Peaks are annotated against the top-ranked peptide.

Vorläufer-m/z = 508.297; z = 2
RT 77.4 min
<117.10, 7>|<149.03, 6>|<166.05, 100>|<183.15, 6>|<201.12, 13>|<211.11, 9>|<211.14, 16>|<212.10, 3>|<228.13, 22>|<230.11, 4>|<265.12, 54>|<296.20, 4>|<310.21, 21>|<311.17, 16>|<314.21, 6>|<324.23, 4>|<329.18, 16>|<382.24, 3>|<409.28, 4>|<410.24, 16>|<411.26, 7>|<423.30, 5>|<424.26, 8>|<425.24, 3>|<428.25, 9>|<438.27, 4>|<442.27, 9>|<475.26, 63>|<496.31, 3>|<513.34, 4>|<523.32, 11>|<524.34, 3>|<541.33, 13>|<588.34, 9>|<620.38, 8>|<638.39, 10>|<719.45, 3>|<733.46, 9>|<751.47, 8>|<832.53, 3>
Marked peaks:
mz,ion
166.05,y1 +M(ox)
265.12,y2 +V
475.26,y4 +PL
588.34,y5 +L
228.13,b2 +VQ
329.18,b3 +T
428.25,b4 +V
541.33,b5 +L
638.39,b6 +P
751.47,b7 +L
201.12,y2-CH4SO
314.21,y3-CH4SO
211.11,b2-NH3
311.17,b3-H2O
410.24,b4-H2O
523.32,b5-H2O
620.38,b6-H2O
733.46,b7-H2O
832.53,b8-H2O
513.34,a5
183.15,LP-CO internal
211.14,LP internal
212.10,QT-H2O internal
230.11,QT internal
310.21,VLP internal
324.23,LPL internal
423.30,VLPL internal
442.27,QTVL internal
Top candidate: VQTVLPLVM(ox) (99%)
Mods: oxidation on M9; Bond coverage: 7 of 8; Source protein: Chitobiosyldiphosphodolichol beta-mannosyltransferase (ALG1, Q9BT22); Residues whose order the peaks leave open: V1-Q2

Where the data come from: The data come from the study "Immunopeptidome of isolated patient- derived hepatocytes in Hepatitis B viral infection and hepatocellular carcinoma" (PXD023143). Sample: Homo sapiens. Recorded for this sample: extract: HLA-I bound peptides (immunoprecipitation). Keep in mind that nobody digested this sample with a protease before measuring it. Instrument = Orbitrap Fusion Lumos; fragmentation = HCD.